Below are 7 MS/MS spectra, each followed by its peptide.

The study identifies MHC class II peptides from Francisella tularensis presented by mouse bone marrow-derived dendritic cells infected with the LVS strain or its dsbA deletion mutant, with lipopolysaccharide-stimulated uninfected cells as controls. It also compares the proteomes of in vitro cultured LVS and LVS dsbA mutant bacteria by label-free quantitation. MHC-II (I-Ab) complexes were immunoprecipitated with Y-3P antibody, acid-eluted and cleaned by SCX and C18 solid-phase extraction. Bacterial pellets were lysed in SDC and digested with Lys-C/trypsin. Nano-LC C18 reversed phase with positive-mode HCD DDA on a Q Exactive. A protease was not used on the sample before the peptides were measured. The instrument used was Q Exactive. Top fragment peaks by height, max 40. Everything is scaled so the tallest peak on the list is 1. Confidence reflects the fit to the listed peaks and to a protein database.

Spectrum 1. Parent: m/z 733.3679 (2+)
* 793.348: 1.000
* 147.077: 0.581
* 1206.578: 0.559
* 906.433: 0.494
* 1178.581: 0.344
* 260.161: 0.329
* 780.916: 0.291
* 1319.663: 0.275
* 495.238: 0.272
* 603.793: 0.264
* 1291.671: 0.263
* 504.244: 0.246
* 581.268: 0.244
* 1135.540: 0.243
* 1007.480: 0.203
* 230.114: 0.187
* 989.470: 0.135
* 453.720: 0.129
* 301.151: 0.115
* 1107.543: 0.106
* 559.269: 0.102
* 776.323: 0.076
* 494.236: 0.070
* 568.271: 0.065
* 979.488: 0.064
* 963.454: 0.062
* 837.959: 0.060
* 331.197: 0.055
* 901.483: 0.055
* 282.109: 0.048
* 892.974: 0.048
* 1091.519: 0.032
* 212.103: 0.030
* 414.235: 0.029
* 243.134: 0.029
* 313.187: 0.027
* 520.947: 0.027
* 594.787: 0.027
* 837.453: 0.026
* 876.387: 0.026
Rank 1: RSYSSPDITQALQ (prob. 0.99)
Organism: Mus musculus
Observed mass: 1464.721 Da
Labelled peaks: 147.077 y1; 212.103 int. TQ-H2O; 230.114 int. TQ; 243.134 y2-NH3; 260.161 y2; 301.151 int. TQA; 313.187 y3-H2O; 331.197 y3; 414.235 int. ITQA; 453.720 b8 2+; 494.236 b4; 495.238 b9-H2O 2+; 504.244 b9 2+; 559.269 b10-H2O 2+; 568.271 b10 2+; 581.268 b5; 594.787 b11-H2O 2+; 603.793 b11 2+; 776.323 b7-NH3; 793.348 b7; 906.433 b8; 979.488 a9; 989.470 b9-H2O; 1007.480 b9; 1107.543 a10; 1135.540 b10; 1178.581 a11; 1206.578 b11; 1291.671 a12; 1319.663 b12

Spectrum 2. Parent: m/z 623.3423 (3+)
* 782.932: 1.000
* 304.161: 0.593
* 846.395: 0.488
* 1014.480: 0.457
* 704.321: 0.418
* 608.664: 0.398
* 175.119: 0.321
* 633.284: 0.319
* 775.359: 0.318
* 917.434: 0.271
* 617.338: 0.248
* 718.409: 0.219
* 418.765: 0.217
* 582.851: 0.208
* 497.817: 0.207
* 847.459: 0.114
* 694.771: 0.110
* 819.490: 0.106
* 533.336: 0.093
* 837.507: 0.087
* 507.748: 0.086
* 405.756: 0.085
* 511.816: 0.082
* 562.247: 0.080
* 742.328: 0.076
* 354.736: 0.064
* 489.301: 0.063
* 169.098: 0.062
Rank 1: AKRRAVATPAAAAAEEER (prob. 0.99)
Organism: Mus musculus
Observed mass: 1867.005 Da
Labelled peaks: 169.098 int. PA; 175.119 y1; 304.161 y2; 418.765 b8-H2O 2+; 507.748 y10 2+; 511.816 b10 2+; 562.247 y4; 582.851 b12 2+; 617.338 precursor-H2O 3+; 633.284 y5; 704.321 y6; 718.409 b15 2+; 775.359 y7; 782.932 b16 2+; 837.507 b8-NH3; 846.395 y8; 847.459 b17 2+; 917.434 y9; 1014.480 y10

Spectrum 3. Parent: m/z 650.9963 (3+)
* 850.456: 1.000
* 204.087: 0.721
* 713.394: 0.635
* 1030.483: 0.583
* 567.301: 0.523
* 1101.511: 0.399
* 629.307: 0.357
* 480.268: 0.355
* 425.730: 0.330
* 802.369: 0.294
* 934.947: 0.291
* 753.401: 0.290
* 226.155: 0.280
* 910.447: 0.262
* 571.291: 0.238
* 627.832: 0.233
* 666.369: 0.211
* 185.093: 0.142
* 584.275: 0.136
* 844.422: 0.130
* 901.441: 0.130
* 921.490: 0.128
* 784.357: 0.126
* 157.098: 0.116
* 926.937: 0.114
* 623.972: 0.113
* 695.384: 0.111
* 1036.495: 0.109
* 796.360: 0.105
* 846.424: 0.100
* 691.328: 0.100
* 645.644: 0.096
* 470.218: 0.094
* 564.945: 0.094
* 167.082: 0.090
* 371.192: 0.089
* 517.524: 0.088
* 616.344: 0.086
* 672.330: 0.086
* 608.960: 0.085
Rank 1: ADGREVSSVEAPSVSPARH (prob. 0.90)
Organism: Mus musculus
Observed mass: 1949.967 Da
Labelled peaks: 157.098 int. PS-CO; 167.082 int. PS-H2O; 185.093 int. PS; 371.192 int. PSVS; 425.730 y8 2+; 480.268 y4; 567.301 y5; 666.369 y6; 753.401 y7; 784.357 b8-H2O; 802.369 b8; 850.456 y8; 901.441 b9; 921.490 y9; 1030.483 b10; 1101.511 b11

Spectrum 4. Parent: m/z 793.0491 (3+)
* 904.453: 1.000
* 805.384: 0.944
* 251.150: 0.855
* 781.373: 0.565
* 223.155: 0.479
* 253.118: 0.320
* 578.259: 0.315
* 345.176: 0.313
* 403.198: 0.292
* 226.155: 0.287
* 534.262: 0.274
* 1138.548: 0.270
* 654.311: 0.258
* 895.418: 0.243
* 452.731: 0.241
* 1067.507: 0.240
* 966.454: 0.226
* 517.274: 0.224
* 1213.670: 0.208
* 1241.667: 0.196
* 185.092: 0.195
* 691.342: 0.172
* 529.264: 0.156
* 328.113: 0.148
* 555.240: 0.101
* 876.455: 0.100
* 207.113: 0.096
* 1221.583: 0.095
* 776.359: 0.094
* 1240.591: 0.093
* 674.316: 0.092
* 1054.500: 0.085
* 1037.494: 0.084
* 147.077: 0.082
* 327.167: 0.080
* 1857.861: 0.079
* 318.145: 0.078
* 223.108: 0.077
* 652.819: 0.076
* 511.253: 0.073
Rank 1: HLPDDINVYATTAANPKESSYA (prob. 0.99)
Organism: Mus musculus
Observed mass: 2376.125 Da
Labelled peaks: 223.155 a2; 226.155 int. PK; 251.150 b2; 253.118 y2; 327.167 int. KES-H2O; 328.113 int. PDD; 345.176 int. KES; 403.198 b7 2+; 452.731 b8 2+; 529.264 int. PKESS; 534.262 b9 2+; 555.240 int. PDDIN; 578.259 b5; 654.311 int. PDDINV; 691.342 b6; 781.373 y7; 805.384 b7; 876.455 a8; 895.418 y8; 904.453 b8; 966.454 y9; 1037.494 y10; 1054.500 b20-NH3 2+; 1067.507 b9; 1138.548 b10; 1221.583 b11-H2O

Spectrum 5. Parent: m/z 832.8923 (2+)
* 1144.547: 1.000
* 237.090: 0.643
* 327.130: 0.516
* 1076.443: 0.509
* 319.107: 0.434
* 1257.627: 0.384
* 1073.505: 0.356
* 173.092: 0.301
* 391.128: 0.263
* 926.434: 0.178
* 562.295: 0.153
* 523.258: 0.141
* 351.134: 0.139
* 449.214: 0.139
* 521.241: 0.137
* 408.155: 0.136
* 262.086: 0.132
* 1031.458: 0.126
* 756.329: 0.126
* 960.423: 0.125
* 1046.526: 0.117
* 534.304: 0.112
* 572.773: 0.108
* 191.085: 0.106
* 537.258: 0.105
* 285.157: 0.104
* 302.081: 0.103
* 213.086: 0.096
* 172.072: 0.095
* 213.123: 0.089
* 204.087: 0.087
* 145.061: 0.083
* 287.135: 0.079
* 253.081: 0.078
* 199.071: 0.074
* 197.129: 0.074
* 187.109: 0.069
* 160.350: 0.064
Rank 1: LPDVHSGYGFAIGNM[+15.9949]A (prob. 0.90)
Organism: Mus musculus
Observed mass: 1663.770 Da
Labelled peaks: 145.061 int. SG; 172.072 int. GN; 173.092 y2-CH4SO; 213.086 int. PD; 237.090 y2; 262.086 int. NM[+15.9949]; 285.157 int. IGN; 287.135 y3-CH4SO; 319.107 int. GNM[+15.9949]; 351.134 y3; 391.128 y4-NH3; 408.155 y4; 449.214 int. PDVH; 521.241 y5; 534.304 a5; 537.258 b10 2+; 562.295 b5; 572.773 b11 2+; 926.434 b9; 1073.505 b10; 1144.547 b11; 1257.627 b12

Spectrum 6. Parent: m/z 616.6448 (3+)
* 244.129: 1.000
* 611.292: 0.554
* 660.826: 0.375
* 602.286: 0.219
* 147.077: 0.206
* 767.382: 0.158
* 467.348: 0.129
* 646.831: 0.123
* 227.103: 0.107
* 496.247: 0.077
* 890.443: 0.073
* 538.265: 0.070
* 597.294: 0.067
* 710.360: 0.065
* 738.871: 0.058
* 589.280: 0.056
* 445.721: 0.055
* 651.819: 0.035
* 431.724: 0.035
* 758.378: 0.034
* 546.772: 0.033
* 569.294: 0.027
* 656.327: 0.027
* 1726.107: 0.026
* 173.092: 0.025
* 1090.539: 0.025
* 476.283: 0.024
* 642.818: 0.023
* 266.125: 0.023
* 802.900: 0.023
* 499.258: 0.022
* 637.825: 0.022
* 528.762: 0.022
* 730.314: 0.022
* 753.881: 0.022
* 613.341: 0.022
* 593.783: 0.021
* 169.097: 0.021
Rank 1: AGHFRSPHTTEVVGGAPQ (prob. 0.99)
Organism: Mus musculus
Observed mass: 1846.913 Da
Labelled peaks: 147.077 y1; 169.097 int. AP; 227.103 y2-NH3; 244.129 y2; 266.125 b3; 445.721 b8 2+; 496.247 b9 2+; 546.772 b10 2+; 569.294 b5; 602.286 b11-H2O 2+; 611.292 b11 2+; 651.819 b12-H2O 2+; 656.327 b6; 660.826 b12 2+; 710.360 b13 2+; 738.871 b14 2+; 758.378 b15-H2O 2+; 767.382 b15 2+; 802.900 b16 2+; 890.443 b8

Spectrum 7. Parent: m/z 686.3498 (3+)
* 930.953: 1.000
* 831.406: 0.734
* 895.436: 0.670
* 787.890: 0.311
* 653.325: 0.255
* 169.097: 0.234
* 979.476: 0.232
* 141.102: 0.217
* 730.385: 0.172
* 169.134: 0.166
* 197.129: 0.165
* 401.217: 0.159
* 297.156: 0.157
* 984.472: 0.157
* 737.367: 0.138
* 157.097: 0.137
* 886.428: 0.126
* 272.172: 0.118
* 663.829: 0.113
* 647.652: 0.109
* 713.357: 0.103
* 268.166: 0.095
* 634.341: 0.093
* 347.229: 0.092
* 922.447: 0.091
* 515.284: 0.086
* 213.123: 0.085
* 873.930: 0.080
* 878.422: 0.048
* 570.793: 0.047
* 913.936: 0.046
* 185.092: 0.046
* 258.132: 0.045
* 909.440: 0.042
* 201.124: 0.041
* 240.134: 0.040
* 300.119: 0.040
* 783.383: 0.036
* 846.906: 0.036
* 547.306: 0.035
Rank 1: VPAQSTFWRPQTQEERP (prob. 0.90)
Organism: Mus musculus
Observed mass: 2056.028 Da
Labelled peaks: 141.102 int. PA-CO; 169.097 int. PA; 169.134 a2; 197.129 b2; 268.166 b3; 272.172 y2; 297.156 int. PAQ; 401.217 y3; 570.793 y9 2+; 653.325 y16 3+; 663.829 y10 2+; 713.357 b7-H2O; 737.367 y11 2+; 787.890 y12 2+; 831.406 y13 2+; 886.428 y14-H2O 2+; 895.436 y14 2+; 922.447 y15-NH3 2+; 930.953 y15 2+; 979.476 y16 2+; 984.472 y8